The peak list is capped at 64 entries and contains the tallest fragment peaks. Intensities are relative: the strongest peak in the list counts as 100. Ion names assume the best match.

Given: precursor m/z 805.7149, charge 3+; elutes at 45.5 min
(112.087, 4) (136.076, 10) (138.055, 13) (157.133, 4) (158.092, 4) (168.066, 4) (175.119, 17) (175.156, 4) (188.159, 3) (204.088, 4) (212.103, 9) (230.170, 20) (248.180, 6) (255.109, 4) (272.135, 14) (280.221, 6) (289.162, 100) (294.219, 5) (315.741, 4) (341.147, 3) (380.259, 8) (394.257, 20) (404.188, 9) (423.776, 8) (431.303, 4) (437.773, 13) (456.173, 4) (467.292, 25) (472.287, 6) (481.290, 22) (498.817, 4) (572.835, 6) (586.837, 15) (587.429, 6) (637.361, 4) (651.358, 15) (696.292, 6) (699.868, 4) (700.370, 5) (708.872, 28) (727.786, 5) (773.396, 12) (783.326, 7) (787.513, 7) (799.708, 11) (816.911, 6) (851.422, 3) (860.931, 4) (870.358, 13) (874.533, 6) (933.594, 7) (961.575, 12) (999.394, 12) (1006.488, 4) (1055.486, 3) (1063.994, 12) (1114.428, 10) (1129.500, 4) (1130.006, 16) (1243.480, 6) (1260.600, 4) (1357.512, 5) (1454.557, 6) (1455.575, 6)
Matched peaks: 175.119: y1 +R, 289.162: y2 +N, 404.188: y3 +N(deam), 696.292: y5 +YE, 783.326: y6 +S, 870.358: y7 +S, 999.394: y8 +E, 1114.428: y9 +D, 1243.480: y10 +E, 1357.512: y11 +N, 1454.557: y12 +P, 727.786: y12++, 587.429: b1 +(tmt)-K(tmt), 294.219: b1++, 787.513: b3 +AE, 394.257: b3++, 874.533: b4 +S, 437.773: b4++, 961.575: b5 +S, 481.290: b5++, 586.837: b7++ +PN, 651.358: b8++ +E, 708.872: b9++ +D, 773.396: b10++ +E, 816.911: b11++ +S, 1006.488: b14++ +SYE, 1063.994: b15++ +N(deam), 158.092: y1-NH3, 272.135: y2-NH3, 472.287: b5-H2O++, 699.868: b9-H2O++, 851.422: b12-H2O++, 1055.486: b15-NH3++, 799.708: precursor-H2O+++, 212.103: internal PN, 341.147: internal PNE, 456.173: internal PNED, 112.087: R-NH3 immonium, 136.076: Y immonium, 230.170: cleaved tag, 700.370: b9-H2O++ isotope
Proposed peptide: (tmt)-K(tmt)AESSPNEDESSYEN(deam)NR, probability 0.99
Calculated monoisotopic mass: 2414.1239 Da; Matched intensity: 76%; Bonds covered: 14 of 16; Organism: Canis lupus; Order not shown by the fragments: A2-E3, Y13-E14

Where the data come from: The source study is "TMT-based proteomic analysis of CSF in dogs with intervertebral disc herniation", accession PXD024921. organism=Canis lupus familiaris. The study profiles cerebrospinal fluid proteins in dogs with intervertebral disc herniation and in healthy control dogs, to find disease-related proteins and pathways. Nine affected and six healthy dogs were labelled with TMT 10-plex across two multiplexed experiments, each including a pooled internal standard. Metabolomics was done separately. Sample conditions: material: cerebrospinal fluid; multiplexed groups: intervertebral disc herniation and healthy control, with pooled internal standard. The protease used was trypsin. What were the spectra measured on? Q Exactive Plus.